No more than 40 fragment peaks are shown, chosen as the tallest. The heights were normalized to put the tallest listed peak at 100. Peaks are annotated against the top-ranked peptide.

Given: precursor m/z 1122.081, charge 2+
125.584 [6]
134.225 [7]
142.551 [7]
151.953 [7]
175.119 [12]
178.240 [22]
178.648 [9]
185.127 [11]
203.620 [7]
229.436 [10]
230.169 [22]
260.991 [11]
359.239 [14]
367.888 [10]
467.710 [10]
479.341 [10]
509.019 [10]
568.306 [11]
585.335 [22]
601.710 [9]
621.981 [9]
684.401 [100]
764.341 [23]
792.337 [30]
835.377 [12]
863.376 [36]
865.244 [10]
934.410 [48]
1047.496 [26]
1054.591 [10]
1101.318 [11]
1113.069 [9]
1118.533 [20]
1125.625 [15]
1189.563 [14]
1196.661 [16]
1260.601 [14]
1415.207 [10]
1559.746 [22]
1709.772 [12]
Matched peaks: 175.119 is y1, 185.127 is int AL, 230.169 is cleaved tag, 359.239 is y3, 568.306 is y5-17, 585.335 is y5, 684.401 is y6, 764.341 is a5, 792.337 is b5, 835.377 is a6, 863.376 is b6, 934.410 is b7, 1047.496 is b8, 1054.591 is y10, 1113.069 is prec-18^2, 1118.533 is b9, 1125.625 is y11, 1189.563 is b10, 1196.661 is y12, 1260.601 is b11, 1559.746 is b14
Best candidate: (+229.16)-GEC(+57.02)SEAALAAALADVPELAR, 99%
Formula: C92[13C]4H160N25[15N]O33S
Intensity explained: 72%
Backbone bonds with an ion: 11 of 19
Protein match: 1,4-alpha-glucan-branching enzyme (GBE1, Q6T308)
Position in protein: 8-27
Species: Felis catus

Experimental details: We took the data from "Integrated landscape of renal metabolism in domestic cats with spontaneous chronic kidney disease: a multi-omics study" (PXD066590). Sample from Felis catus. Experimental condition: material: kidney cortex. The proteins had been digested by trypsin. The spectra were recorded on Orbitrap Fusion Lumos.